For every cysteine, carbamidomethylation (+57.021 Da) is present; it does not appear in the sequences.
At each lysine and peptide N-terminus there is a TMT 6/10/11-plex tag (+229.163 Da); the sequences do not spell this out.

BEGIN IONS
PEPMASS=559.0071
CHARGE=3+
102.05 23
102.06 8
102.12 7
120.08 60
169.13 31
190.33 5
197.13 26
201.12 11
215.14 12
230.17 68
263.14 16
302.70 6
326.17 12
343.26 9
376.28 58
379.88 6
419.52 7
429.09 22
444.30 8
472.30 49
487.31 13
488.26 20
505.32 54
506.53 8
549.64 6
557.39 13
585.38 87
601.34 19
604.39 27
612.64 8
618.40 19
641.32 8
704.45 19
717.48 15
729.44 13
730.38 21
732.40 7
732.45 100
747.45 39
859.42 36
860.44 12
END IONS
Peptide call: LELFPVELEK (0.99)
Modified residues: only the fixed ones
Calculated mass: 1674.0010 Da
Precursor mass error: -0.9 ppm
Bonds covered: 8 of 9
Precursor neutral mass: 1673.999 Da
Peak annotations: 732.45: b4, 585.38: b3, 230.17: tag ion, 120.08: immonium F, 376.28: y1, 505.32: y2, 472.30: b2, 747.45: y4, 169.13: internal PV-CO, 197.13: internal PV, 102.05: immonium E, 704.45: a4, 618.40: y3, 557.39: a3, 487.31: y2-H2O, 326.17: internal PVE, 343.26: b1, 444.30: a2

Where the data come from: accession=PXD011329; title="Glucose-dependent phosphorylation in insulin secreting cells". Taxonomy: Rattus norvegicus. The study asks how glucose stimulation changes protein phosphorylation and kinase activity over time in insulin-secreting rat beta-cells. INS-1E cells were exposed to high glucose (16.7 mM) or kept at low glucose (2.5 mM) for 5, 30 and 60 min. Samples were TMT10plex-multiplexed, so each run holds several conditions, and both phospho-enriched and non-enriched fractions were analysed. Conditions of this sample: strain: INS-1E; material: cell lysate; medium: Krebs-Ringer bicarbonate HEPES buffer; multiplexed conditions: high glucose 16.7 mM and low glucose 2.5 mM at 5, 30 and 60 min. The digest was prepared with trypsin. Spectrometer: LTQ Orbitrap Elite.